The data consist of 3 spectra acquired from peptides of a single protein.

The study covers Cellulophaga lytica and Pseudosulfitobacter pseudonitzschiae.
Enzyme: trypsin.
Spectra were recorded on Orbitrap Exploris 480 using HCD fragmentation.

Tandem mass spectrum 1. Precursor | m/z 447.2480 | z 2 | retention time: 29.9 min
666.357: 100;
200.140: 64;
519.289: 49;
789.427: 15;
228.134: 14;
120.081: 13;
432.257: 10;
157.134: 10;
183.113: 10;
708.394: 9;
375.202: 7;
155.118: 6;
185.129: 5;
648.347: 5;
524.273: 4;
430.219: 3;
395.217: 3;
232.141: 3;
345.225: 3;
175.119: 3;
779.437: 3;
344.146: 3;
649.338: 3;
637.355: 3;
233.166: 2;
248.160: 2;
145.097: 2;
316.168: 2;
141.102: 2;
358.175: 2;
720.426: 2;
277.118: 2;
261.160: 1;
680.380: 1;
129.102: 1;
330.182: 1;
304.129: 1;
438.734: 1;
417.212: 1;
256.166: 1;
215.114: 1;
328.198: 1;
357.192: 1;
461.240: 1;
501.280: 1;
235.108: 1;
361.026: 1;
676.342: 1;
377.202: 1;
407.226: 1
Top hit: NLFSSIGR
Chance of being right: 99%
Close rivals: none found
Annotated peaks: F immonium 120.081, y1+ 175.119, a2+ 200.140, y2-NH3+ 215.114, b2+ 228.134, y2+ 232.141, LF-CO internal 233.166, FS internal 235.108, LF internal 261.160, y3-NH3+ 328.198, y3+ 345.225, b3-H2O+ 357.192, b3-NH3+ 358.175, b3+ 375.202, y4+ 432.257, parent-NH3++ 438.734, y5-H2O+ 501.280, y5+ 519.289, y6-H2O+ 648.347, y6+ 666.357, y7+ 779.437
Likely also present: ALAIFETK, charge 2, m/z 446.76; its peaks: b2+ 185.129, y2+ 248.160, b3+ 256.166, y3+ 377.202, y4+ 524.273, y5+ 637.355, y6+ 708.394

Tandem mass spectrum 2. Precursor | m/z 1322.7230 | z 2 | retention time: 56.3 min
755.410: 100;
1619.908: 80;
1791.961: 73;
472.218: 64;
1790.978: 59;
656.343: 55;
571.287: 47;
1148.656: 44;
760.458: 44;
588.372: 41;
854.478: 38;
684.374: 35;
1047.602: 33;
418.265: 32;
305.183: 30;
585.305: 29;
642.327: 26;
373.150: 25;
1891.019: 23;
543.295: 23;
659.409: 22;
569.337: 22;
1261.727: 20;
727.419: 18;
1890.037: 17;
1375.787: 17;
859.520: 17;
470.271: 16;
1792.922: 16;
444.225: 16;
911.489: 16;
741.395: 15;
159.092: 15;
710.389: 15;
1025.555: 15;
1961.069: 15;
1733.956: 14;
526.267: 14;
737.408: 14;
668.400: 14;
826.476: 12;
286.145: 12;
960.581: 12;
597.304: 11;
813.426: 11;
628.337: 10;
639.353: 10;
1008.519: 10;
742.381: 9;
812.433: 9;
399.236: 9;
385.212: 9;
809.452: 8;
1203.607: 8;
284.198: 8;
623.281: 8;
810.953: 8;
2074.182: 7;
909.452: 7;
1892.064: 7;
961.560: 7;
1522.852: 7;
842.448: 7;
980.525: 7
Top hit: VGEWVLAVGNPFNLTSTVTAGIISAK
Chance of being right: 99%
Close rivals: none found
Annotated peaks: W immonium 159.092, VLA internal 284.198, b3+ 286.145, y3+ 305.183, GEW internal 373.150, y4+ 418.265, a4+ 444.225, b4+ 472.218, a5+ 543.295, b5+ 571.287, y6+ 588.372, y7+ 659.409, b6+ 684.374, a7+ 727.419, b7-H2O+ 737.408, b7+ 755.410, y8+ 760.458, b8+ 854.478, y9+ 859.520, b9+ 911.489, y10+ 960.581, b10-NH3+ 1008.519, b10+ 1025.555, y11+ 1047.602, y12+ 1148.656, y13+ 1261.727, y14+ 1375.787, y15+ 1522.852, y16+ 1619.908, y17+ 1733.956, y18+ 1790.978, y19+ 1890.037, y20+ 1961.069, y21+ 2074.182

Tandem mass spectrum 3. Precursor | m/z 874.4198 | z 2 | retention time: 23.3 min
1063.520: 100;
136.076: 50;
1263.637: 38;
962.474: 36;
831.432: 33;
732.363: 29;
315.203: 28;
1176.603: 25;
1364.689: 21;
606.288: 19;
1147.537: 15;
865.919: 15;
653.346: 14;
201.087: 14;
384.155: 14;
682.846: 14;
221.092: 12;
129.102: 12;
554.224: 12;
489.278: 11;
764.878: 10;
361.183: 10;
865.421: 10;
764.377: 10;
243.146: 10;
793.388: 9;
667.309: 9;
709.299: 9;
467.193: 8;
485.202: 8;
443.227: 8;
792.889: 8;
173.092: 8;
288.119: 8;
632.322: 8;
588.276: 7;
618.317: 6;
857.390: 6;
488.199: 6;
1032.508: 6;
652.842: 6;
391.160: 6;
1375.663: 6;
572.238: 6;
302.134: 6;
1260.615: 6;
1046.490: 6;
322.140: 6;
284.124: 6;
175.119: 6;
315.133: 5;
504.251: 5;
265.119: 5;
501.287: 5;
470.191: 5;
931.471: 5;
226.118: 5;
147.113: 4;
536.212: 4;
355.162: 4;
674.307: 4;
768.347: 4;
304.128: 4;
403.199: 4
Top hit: YGYTSITMVNEKGER
Chance of being right: 99%
Close rivals: none found
Annotated peaks: Y immonium 136.076, y1+ 175.119, b2+ 221.092, YT internal 265.119, GYT-H2O internal 304.128, GYT internal 322.140, y3+ 361.183, b3+ 384.155, b4-H2O+ 467.193, b4+ 485.202, y4+ 489.278, b5-H2O+ 554.224, b5+ 572.238, y5+ 618.317, y11++ 632.322, b6-H2O+ 667.309, y12++ 682.846, y6+ 732.363, y13++ 764.377, y13++ isotope 764.878, y14++ 792.889, y14++ isotope 793.388, y7+ 831.432, parent-H2O++ 865.421, parent-H2O++ isotope 865.919, y8+ 962.474, y9-NH3+ 1046.490, y9+ 1063.520, y10+ 1176.603, y11+ 1263.637, y12+ 1364.689
Likely also present: AETADIDTTNNTWPAK, charge 2, m/z 874.41; its peaks: y1+ 147.113, b2+ 201.087, b3+ 302.134, y3+ 315.203, b5+ 488.199, y9+ 1032.508, y10+ 1147.537, y11+ 1260.615

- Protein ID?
  HtrA2 peptidase (Celly_0008, F0REQ1, Cellulophaga lytica).

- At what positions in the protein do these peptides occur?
  VGEWVLAVGNPFNLTSTVTAGIISAK (179-204), NLFSSIGR (440-447), YGYTSITMVNEKGER (448-462).

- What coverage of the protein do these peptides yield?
  10% of the sequence (49 out of 468 residues).